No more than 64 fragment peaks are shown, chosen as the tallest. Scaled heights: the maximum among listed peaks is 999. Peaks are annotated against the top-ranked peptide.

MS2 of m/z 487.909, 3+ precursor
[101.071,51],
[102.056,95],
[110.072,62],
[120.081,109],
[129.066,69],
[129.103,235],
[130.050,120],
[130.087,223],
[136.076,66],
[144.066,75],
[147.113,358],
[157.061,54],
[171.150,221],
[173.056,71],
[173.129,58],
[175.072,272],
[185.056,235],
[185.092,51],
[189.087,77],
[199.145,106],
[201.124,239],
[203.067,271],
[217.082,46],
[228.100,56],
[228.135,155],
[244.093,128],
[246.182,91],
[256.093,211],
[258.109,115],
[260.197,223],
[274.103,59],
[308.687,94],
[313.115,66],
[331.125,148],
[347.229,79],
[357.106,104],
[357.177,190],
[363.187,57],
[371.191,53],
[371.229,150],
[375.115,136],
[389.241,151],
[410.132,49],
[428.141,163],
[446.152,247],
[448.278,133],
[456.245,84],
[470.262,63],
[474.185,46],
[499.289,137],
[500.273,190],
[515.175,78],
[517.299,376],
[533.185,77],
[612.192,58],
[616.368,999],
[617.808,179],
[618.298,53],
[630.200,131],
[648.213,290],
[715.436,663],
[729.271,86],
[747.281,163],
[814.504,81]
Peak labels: 147.113 [y1 +K], 260.197 [y2 +L], 389.241 [y3 +E], 517.299 [y4 +Q], 616.368 [y5 +V], 308.687 [y5++], 715.436 [y6 +V], 814.504 [y7 +V], 203.067 [b2 +DS], 274.103 [b3 +A], 331.125 [b4 +G], 446.152 [b5 +D], 533.185 [b6 +S], 648.213 [b7 +D], 747.281 [b8 +V], 129.103 [y1-H2O], 130.087 [y1-NH3], 371.229 [y3-H2O], 499.289 [y4-H2O], 500.273 [y4-NH3], 185.056 [b2-H2O], 256.093 [b3-H2O], 313.115 [b4-H2O], 428.141 [b5-H2O], 515.175 [b6-H2O], 630.200 [b7-H2O], 729.271 [b8-H2O], 175.072 [a2], 129.066 [int. AG], 171.150 [int. VV-CO], 173.056 [int. GD], 199.145 [int. VV], 228.135 [int. VQ], 244.093 [int. AGD], 258.109 [int. QE], 357.177 [int. VQE], 371.191 [int. QEL], 375.115 [int. GDSD], 456.245 [int. VVQE], 470.262 [int. VQEL], 101.071 [Imm-Q], 102.056 [Imm-E]
Best hit: DSAGDSDVVVQELK (prob. 0.99)
Mods: none
Chemical formula: C60H100N16O26
Calculated monoisotopic mass: 1460.6995 Da
Bond coverage: 12 of 13
Species: Homo sapiens
Observed mass: 1460.705 Da

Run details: The sample originates from Homo sapiens. Recorded for this sample: material: colorectal tissue, microdissected cells (FFPE); clinical group: adenoma. Digested with trypsin. Fragment ions were generated by HCD.